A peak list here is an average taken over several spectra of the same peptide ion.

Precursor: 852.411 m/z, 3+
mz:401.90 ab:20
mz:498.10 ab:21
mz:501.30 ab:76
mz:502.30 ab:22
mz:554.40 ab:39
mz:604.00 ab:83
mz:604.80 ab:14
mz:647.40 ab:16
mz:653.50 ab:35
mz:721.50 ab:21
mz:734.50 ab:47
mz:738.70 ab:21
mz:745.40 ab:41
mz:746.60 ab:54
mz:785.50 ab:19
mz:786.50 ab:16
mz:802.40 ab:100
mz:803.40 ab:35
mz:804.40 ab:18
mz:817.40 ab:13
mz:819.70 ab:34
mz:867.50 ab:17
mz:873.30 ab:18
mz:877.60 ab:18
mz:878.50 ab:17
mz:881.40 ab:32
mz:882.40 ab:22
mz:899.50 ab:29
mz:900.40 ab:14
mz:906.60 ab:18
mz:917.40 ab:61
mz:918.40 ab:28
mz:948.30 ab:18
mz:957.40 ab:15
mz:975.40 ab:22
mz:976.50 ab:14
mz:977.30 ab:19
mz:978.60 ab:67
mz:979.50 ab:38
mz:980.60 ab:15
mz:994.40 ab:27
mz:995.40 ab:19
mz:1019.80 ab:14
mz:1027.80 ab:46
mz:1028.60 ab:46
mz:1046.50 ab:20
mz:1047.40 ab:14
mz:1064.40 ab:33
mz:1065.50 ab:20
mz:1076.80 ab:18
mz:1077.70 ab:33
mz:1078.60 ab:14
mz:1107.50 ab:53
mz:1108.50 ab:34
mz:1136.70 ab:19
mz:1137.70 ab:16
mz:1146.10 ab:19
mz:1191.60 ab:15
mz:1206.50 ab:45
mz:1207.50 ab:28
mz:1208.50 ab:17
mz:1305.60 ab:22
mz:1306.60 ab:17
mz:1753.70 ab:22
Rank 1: VM[Oxidation]SM[Oxidation]VDSVLLVVDAFDGPM[Oxidation]PQTR [90%]
PTMs: oxidation on M2, oxidation on M4 and oxidation on M19; Elemental formula: C109H179N27O37S3; Monoisotopic mass: 2554.2117 Da; Matched intensity: 61%; Cleavages seen: 11 of 22; Source protein: Large ribosomal subunit assembly factor BipA (bipA, P0DTT0); Residues: 88-110
Annotation: 501.30 -> y4, 745.40 -> y6, 802.40 -> y7, 401.90 -> y7^2, 917.40 -> y8, 1064.40 -> y9, 881.40 -> b8, 994.40 -> b9, 1107.50 -> b10, 554.40 -> b10^2, 1206.50 -> b11, 604.00 -> b11^2, 1305.60 -> b12, 653.50 -> b12^2, 746.60 -> b14^2, 819.70 -> b15^2, 1753.70 -> b16, 877.60 -> b16^2, 1027.80 -> b19^2, 1076.80 -> b20^2, 1046.50 -> y9-H2O, 1146.10 -> y21-H2O^2, 502.30 -> y4 isotope, 803.40 -> y7 isotope, 882.40 -> b8 isotope, 918.40 -> y8 isotope, 995.40 -> b9 isotope, 1065.50 -> y9 isotope, 1108.50 -> b10 isotope, 1207.50 -> b11 isotope, 1306.60 -> b12 isotope

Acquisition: The sample analysed here came from Escherichia coli. Precursors were fragmented using CID. Low-resolution MS/MS; allow 0.5 m/z on fragment masses.